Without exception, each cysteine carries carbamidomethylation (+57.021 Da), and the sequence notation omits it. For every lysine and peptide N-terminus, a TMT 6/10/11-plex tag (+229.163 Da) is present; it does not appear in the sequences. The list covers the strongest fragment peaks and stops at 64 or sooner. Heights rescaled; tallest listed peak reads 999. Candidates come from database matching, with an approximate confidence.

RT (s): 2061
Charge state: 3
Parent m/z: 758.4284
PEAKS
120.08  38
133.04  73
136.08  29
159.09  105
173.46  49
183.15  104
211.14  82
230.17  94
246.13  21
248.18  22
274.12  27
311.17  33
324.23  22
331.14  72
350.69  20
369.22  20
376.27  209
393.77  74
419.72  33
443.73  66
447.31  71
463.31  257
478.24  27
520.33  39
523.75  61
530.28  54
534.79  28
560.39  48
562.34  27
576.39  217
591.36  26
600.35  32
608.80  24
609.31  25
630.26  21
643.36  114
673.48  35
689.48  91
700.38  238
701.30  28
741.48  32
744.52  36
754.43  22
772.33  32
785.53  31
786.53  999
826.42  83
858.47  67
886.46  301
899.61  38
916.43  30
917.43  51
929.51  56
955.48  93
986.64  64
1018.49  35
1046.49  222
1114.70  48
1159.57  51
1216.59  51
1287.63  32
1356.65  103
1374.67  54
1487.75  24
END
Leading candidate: GNELGWCLGASLPLLSK [0.99]
Formula: C97[13C]8H171N23[15N]2O28S
Error: -0.9 ppm
Bond coverage: 14 of 16
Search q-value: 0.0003
From protein: guanosine-diphosphatase (CTHT_0066010, G0SGE3)
Organism: Chaetomium thermophilum
Observed mass: 2272.263 Da
Residues whose order the peaks leave open: G1-E3
Annotation: 376.27 y1; 463.31 y2; 576.39 y3; 689.48 y4; 786.53 y5; 393.77 y5^2; 899.61 y6; 986.64 y7; 1114.70 y9; 530.28 b3; 643.36 b4; 700.38 b5; 886.46 b6; 1046.49 b7; 1159.57 b8; 1216.59 b9; 1287.63 b10; 1374.67 b11; 1487.75 b12; 1356.65 b11-H2O; 858.47 a6; 1018.49 a7; 183.15 internal LP-CO; 211.14 internal LP; 246.13 internal CL-CO; 274.12 internal CL; 324.23 internal LPL; 331.14 internal CLG; 133.04 immonium C(cam); 159.09 immonium W; 230.17 intact tag
Probable co-eluting peptide: LEITENPPTPEQLQTILEYAGSK/4 at m/z 758.16, with 520.33 y3; 591.36 y4; 754.43 y5; 929.51 b6

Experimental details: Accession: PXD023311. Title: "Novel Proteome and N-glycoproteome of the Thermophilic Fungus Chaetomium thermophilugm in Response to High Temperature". Taxon: Thermochaetoides thermophila. Proteins were subjected to digestion with trypsin. Fragmentation was carried out by HCD, with Q Exactive Plus as the instrument.